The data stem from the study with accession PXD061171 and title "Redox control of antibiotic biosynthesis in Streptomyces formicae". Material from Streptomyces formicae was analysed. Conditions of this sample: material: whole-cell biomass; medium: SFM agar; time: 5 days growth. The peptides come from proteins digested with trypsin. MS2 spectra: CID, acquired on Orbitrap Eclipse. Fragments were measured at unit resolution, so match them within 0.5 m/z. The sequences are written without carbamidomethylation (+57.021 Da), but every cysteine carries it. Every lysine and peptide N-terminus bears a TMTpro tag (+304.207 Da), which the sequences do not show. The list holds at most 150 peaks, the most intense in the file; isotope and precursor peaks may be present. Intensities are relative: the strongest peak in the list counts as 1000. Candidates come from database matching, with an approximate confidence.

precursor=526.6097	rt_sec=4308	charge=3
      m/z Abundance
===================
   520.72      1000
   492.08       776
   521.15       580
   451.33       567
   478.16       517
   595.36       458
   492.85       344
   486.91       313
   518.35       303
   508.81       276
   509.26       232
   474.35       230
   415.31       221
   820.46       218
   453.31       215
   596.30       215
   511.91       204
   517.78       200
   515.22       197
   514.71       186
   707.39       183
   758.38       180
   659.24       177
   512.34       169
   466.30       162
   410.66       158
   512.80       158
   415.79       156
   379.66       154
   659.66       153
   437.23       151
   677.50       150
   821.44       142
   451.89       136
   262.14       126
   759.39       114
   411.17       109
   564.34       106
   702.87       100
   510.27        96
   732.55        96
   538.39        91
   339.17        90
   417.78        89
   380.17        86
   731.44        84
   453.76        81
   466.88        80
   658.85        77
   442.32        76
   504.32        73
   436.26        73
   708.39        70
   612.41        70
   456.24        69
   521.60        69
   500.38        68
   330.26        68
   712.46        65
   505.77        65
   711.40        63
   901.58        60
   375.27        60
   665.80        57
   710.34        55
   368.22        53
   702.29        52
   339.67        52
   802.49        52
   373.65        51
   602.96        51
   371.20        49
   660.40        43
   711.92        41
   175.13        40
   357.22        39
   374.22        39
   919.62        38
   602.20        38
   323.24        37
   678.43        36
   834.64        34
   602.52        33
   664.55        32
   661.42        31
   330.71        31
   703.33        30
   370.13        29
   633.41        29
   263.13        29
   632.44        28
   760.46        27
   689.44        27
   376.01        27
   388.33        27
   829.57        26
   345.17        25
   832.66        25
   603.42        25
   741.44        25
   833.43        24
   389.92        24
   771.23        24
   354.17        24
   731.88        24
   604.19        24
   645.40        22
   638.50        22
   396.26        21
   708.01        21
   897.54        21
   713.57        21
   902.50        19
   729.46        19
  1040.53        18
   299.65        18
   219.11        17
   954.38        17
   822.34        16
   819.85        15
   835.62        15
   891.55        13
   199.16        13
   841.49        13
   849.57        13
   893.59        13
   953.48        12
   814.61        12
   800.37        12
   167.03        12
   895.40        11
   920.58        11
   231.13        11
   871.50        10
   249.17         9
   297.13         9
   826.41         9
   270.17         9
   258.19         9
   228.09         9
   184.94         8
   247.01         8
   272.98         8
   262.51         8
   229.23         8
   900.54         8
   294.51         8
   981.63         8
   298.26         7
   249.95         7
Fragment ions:
175.13  y1+
262.14  y2+
375.27  y3+
538.39  y4+
595.36  y5+
758.38  y6+
379.66  y6++
436.26  y7++
707.39  b4+
820.46  b5+
410.66  b5++
492.08  b6++
357.22  y3-H2O+
802.49  b5-H2O+
511.91  b7-H2O++
596.30  y5+ 13C
759.39  y6+ 13C
821.44  b5+ 13C
Possible peptides:
1. DTGELYGYLSR: firm
PTMs: only the fixed ones | Molecular formula: C64[13C]7H109N15[15N]2O23 | Calculated monoisotopic mass: 1576.8058 Da | Precursor error: +0.9 ppm | Explained intensity: 24% | Cleavages seen: 7 of 10 | Protein match: Transcriptional regulator, AsnC family (KY5_6908, A0A291QK93) | Protein's organism: Streptomyces formicae | Measured neutral mass: 1576.807 Da